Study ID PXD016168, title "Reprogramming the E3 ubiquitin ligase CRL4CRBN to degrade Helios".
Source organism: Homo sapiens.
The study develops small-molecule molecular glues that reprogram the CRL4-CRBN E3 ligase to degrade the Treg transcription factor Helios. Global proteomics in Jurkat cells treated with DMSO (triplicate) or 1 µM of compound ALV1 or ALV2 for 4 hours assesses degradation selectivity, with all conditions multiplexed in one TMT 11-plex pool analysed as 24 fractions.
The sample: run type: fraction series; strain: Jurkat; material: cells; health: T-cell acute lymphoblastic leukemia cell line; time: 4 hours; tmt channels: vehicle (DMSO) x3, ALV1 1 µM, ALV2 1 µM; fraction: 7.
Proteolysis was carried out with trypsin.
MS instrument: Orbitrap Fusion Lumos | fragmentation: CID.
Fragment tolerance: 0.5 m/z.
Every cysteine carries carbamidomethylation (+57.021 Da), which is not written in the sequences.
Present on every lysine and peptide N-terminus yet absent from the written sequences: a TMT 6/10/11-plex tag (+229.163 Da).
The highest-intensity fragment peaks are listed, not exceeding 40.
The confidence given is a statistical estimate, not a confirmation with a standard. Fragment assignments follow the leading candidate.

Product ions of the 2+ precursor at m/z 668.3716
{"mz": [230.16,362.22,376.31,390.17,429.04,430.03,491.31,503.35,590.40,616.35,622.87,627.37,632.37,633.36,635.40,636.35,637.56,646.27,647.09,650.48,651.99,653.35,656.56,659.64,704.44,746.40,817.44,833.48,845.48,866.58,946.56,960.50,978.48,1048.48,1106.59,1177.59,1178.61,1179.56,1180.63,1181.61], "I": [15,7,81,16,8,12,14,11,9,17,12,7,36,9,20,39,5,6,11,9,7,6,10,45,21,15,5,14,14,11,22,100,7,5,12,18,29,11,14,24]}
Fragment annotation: 376.31 = y1 +K, 491.31 = y2 +D, 590.40 = y3 +V, 704.44 = y4 +N, 833.48 = y5 +E, 946.56 = y6 +L, 390.17 = b1 +C, 503.35 = b2 +L, 632.37 = b3 +E, 746.40 = b4 +N, 845.48 = b5 +V, 960.50 = b6 +D, 362.22 = a1, 817.44 = a5, 659.64 = p-H2O^2, 633.36 = b3 M+1
Possible identities:
1. CLENVDK - high
PTMs: only the fixed ones | Intensity explained: 57% | Backbone bonds with an ion: 6 of 6 | Peptide ends: one end was not made by the enzyme